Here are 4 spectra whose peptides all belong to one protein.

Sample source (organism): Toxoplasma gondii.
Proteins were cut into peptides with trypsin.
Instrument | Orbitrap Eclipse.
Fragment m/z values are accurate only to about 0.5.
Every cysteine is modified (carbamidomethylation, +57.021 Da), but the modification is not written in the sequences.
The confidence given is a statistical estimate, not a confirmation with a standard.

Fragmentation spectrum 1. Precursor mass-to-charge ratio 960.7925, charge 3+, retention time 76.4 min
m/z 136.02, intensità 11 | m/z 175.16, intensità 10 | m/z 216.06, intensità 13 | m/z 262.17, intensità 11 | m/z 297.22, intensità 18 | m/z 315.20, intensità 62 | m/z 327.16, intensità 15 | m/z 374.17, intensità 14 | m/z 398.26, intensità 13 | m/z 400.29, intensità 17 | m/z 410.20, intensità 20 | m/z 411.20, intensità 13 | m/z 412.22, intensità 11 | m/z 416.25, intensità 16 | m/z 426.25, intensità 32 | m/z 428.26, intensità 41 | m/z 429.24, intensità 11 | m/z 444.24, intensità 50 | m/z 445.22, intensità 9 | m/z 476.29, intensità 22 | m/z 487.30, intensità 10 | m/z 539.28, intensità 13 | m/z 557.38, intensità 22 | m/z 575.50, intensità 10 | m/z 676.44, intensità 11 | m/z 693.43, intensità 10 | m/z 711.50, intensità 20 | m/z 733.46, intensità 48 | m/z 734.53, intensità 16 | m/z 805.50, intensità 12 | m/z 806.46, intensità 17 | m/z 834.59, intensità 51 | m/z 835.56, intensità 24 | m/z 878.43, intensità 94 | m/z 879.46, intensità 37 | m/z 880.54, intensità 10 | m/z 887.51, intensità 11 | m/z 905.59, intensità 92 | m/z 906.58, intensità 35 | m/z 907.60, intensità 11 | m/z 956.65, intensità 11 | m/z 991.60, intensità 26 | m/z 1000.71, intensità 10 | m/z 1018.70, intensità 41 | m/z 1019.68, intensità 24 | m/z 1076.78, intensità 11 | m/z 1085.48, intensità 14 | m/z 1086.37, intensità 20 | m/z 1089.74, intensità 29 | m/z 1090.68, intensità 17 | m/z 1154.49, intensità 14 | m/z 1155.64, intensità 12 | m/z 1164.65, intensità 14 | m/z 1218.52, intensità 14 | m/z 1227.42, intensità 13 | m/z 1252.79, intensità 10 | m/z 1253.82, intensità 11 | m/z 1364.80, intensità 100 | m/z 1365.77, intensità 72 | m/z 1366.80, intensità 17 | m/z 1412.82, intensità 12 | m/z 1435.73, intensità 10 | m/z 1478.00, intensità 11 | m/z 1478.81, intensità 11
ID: QSVIPDAPNQGGCGSCYAIATGTVLTSR
Probability: 99%
Annotation:
175.16	y1
262.17	y2
476.29	y4
575.50	y5
676.44	y6
733.46	y7
834.59	y8
905.59	y9
1018.70	y10
1089.74	y11
1252.79	y12
1412.82	y13
1085.48	y21²⁺
1227.42	y24²⁺
216.06	b2
315.20	b3
428.26	b4
711.50	b7
1164.65	b12
557.38	y5-H2O
1000.71	y10-H2O
878.43	y17-H2O²⁺
297.22	b3-H2O
693.43	b7-H2O
400.29	a4
136.02	immonium Y
429.24	b4 13C
734.53	y7 13C
835.56	y8 13C
906.58	y9 13C
1019.68	y10 13C
1090.68	y11 13C

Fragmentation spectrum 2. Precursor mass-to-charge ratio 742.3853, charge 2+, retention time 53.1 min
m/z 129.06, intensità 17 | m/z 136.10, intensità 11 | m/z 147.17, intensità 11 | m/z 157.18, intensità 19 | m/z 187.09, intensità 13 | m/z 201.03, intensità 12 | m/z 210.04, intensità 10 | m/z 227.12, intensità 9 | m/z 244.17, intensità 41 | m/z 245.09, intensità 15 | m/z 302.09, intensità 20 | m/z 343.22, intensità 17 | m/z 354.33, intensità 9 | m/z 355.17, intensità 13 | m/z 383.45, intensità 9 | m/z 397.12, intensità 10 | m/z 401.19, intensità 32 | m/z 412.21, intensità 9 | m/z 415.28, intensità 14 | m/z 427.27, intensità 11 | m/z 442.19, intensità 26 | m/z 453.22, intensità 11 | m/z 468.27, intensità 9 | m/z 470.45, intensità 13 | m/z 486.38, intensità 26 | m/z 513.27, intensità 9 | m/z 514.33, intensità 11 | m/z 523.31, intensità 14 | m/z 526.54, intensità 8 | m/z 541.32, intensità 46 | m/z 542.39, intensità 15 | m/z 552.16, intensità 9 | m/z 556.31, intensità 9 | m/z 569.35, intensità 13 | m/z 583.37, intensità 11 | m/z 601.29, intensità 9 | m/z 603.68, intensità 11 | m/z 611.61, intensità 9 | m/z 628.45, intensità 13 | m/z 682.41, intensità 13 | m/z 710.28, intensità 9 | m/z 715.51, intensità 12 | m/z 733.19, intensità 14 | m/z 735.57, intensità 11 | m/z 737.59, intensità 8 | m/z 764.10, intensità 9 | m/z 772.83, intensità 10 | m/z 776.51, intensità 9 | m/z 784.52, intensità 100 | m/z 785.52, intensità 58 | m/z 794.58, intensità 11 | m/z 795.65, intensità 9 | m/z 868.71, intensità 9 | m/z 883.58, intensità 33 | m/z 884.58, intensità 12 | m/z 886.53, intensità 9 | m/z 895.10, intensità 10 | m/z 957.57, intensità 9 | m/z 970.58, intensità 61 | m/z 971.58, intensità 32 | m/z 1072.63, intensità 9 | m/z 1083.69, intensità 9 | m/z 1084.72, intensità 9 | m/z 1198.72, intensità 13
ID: VGEDLSVPTNEVPK
Probability: 99%
Annotation:
147.17	y1
244.17	y2
343.22	y3
784.52	y7
883.58	y8
970.58	y9
1083.69	y10
1198.72	y11
157.18	b2
401.19	b4
514.33	b5
601.29	b6
569.35	y5-NH3
583.37	b6-H2O
682.41	b7-H2O
785.52	y7 13C
884.58	y8 13C
971.58	y9 13C

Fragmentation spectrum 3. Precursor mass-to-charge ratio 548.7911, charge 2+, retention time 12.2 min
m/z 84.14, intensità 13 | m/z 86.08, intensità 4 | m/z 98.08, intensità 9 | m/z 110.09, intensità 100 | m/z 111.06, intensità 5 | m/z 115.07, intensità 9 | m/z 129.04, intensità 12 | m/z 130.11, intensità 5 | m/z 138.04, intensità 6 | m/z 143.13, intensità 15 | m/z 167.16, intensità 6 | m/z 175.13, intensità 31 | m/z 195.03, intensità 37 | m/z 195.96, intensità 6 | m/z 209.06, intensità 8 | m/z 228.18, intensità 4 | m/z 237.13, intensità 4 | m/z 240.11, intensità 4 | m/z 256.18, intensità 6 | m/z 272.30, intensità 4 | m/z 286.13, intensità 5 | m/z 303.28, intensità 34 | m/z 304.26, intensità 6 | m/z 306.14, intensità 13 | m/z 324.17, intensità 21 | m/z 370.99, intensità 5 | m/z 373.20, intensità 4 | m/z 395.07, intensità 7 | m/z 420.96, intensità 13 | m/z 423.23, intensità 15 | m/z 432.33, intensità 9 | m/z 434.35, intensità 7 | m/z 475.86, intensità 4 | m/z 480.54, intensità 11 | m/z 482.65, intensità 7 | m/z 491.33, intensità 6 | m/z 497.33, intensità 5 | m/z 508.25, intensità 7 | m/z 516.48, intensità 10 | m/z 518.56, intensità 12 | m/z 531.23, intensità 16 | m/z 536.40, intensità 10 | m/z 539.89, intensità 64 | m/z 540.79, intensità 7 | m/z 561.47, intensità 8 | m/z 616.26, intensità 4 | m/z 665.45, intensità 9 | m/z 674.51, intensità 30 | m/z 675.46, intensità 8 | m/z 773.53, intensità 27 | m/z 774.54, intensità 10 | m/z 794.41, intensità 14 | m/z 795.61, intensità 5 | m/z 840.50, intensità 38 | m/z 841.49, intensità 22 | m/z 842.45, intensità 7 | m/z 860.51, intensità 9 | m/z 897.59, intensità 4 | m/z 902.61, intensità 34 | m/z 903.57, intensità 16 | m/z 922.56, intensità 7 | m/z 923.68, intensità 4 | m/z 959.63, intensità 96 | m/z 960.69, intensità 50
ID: HGEVLEEKR
Probability: 99%
Annotation:
175.13	y1
303.28	y2
432.33	y3
561.47	y4
674.51	y5
773.53	y6
902.61	y7
959.63	y8
480.54	y8²⁺
195.03	b2
324.17	b3
423.23	b4
536.40	b5
665.45	b6
794.41	b7
922.56	b8
306.14	b3-H2O
167.16	a2
539.89	parent-H2O²⁺
86.08	immonium L/I
675.46	y5 13C
774.54	y6 13C
903.57	y7 13C
923.68	b8 13C
960.69	y8 13C

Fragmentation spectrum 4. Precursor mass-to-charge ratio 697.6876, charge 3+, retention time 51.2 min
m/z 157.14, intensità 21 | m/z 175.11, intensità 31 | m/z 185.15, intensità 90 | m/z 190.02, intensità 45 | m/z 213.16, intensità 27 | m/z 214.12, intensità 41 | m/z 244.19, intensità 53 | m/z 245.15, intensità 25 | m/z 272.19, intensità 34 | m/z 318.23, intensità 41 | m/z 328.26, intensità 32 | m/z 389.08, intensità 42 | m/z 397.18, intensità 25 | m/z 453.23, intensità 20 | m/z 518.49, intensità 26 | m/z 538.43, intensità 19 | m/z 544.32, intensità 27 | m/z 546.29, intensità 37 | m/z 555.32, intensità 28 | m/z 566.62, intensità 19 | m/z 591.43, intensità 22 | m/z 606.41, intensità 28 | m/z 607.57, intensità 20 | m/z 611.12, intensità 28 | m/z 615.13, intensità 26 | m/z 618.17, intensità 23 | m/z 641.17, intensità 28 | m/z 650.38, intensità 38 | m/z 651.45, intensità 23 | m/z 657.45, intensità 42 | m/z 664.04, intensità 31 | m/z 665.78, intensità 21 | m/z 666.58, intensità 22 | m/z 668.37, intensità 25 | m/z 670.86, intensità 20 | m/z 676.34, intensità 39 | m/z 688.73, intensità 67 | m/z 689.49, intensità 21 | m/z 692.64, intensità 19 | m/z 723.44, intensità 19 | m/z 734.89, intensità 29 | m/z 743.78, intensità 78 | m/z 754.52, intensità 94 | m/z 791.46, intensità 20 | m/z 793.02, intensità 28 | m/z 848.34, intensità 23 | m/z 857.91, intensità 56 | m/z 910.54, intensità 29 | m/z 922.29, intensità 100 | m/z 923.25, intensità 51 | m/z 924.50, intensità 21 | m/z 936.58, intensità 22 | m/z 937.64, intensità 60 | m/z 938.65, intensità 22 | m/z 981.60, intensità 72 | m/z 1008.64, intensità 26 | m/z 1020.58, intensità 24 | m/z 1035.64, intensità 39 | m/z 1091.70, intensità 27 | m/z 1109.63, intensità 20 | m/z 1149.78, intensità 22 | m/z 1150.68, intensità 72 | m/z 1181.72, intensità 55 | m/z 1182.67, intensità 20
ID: TM[+15.9949]EEVWAHAGHQPLLISR
Probability: 99%
Annotation:
175.11	y1
1020.58	y9
1091.70	y10
546.29	y10²⁺
650.38	y12²⁺
743.78	y13²⁺
793.02	y14²⁺
857.91	y15²⁺
922.29	y16²⁺
664.04	y17³⁺
157.14	y1-H2O
615.13	y11²⁺ or y16³⁺

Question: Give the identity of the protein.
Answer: Dipeptidyl peptidase 1 (CPC2, A0A125YLA1).

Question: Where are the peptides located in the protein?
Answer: VGEDLSVPTNEVPK (234-247), TMEEVWAHAGHQPLLISR (300-317), QSVIPDAPNQGGCGSCYAIATGTVLTSR (374-401), HGEVLEEKR (742-750).

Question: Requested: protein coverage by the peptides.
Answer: 69 of 753 residues covered (9%).